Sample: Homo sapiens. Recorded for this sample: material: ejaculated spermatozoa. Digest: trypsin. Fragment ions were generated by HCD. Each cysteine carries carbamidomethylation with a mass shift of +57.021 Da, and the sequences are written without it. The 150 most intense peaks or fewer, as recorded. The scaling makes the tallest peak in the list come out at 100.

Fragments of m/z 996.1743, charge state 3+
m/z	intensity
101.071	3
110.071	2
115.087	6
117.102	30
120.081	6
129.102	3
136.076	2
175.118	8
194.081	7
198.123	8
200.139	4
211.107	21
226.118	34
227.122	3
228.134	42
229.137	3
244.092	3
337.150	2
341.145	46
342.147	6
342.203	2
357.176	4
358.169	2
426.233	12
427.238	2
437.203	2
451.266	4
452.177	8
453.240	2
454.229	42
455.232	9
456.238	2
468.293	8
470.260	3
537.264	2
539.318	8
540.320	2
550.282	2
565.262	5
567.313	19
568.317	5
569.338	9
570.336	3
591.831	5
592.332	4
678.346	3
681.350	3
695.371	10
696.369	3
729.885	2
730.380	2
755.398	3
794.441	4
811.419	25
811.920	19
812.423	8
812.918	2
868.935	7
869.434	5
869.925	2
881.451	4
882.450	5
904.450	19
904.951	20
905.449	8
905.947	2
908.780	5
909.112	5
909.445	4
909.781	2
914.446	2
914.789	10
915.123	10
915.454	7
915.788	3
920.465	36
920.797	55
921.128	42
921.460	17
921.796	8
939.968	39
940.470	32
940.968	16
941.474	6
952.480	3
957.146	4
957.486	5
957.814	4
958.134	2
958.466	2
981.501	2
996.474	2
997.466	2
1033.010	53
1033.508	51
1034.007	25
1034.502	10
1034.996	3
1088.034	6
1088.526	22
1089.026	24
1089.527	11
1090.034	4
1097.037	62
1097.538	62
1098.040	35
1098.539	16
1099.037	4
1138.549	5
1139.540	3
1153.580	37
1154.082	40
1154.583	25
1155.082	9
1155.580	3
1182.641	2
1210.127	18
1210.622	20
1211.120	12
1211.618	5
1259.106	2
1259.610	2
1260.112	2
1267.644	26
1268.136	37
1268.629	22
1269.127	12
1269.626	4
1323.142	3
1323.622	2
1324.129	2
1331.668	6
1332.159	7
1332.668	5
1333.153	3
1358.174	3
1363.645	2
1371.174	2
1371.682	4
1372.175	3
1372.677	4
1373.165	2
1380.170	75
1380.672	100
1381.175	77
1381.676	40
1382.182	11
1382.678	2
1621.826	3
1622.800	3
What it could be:
1) VQPQDLIQWAADYFEALSRGETPPVR [confident, 99%]
Mods: none | Error: +0.9 ppm | Intensity explained: 87% | Species: Homo sapiens
Marked peaks: y24++ iso1 = 1380.67; y24++ iso2 = 1381.18; y24++ = 1380.17; y19++ = 1097.04; y19++ iso1 = 1097.54; y24+++ iso1 = 920.80; y18++ = 1033.01; y18++ iso1 = 1033.51; int(PQD) = 341.15; y24+++ iso2 = 921.13; b2 = 228.13; int(PQDL) = 454.23; y20++ iso1 = 1154.08; y24++ iso3 = 1381.68; y17++ = 939.97; y22++ iso1 = 1268.14; y20++ = 1153.58; y24+++ = 920.47; y19++ iso2 = 1098.04; int(QP) = 226.12; y17++ iso1 = 940.47; y22++ = 1267.64; y18++ iso2 = 1034.01; y20++ iso2 = 1154.58; y14++ = 811.42; y19-NH3++ iso1 = 1089.03; y19-NH3++ = 1088.53; y22++ iso2 = 1268.63; b2-NH3 = 211.11; y16++ iso1 = 904.95; y21++ iso1 = 1210.62; y16++ = 904.45; int(PQDLI) = 567.31; y14++ iso1 = 811.92; y21++ = 1210.13; y24+++ iso3 = 921.46; y17++ iso2 = 940.97; y19++ iso3 = 1098.54; y21++ iso2 = 1211.12; y22++ iso3 = 1269.13; y19-NH3++ iso2 = 1089.53; y18++ iso3 = 1034.50; int(PQDLIQ) = 695.37; y20++ iso3 = 1155.08; y5 = 569.34; int(PQDL) iso1 = 455.23; y16++ iso2 = 905.45; y14++ iso2 = 812.42; int(QP-CO) = 198.12; y4 = 468.29; y1 = 175.12; y15++ = 868.94; y23++ iso1 = 1332.16; y19-H2O++ = 1088.03; imm F = 120.08; int(PQD) iso1 = 342.15; y23++ = 1331.67; y17++ iso3 = 941.47; y15++ iso1 = 869.43; int(PQDLI) iso1 = 568.32; y21++ iso3 = 1211.62; y11++ = 591.83; y23++ iso2 = 1332.67; y24-NH3++ = 1371.68; a2 = 200.14; y19-NH3++ iso3 = 1090.03; y11++ iso1 = 592.33; y24-NH3++ iso2 = 1372.68; y4-NH3 = 451.27; b7 = 794.44; int(QDL) = 357.18; b6 = 681.35; b2 iso1 = 229.14; int(QD) = 244.09; y24-NH3++ iso1 = 1372.18; y23-NH3++ = 1323.14; int(PQDLIQ) iso1 = 696.37; y14 = 1621.83; int(QP) iso1 = 227.12; y5 iso1 = 570.34; imm Q = 101.07; y7 = 755.40; int(QDLI) = 470.26; y11 = 1182.64; y24-H2O++ = 1371.17; y22-NH3++ iso2 = 1260.11; y16++ iso3 = 905.95; imm Y = 136.08; y22-NH3++ = 1259.11; int(PQDL) iso2 = 456.24; y14++ iso3 = 812.92; y13++ = 729.89; b4 = 453.24; int(DLI) = 342.20; y22-NH3++ iso1 = 1259.61; y9-NH3 = 981.50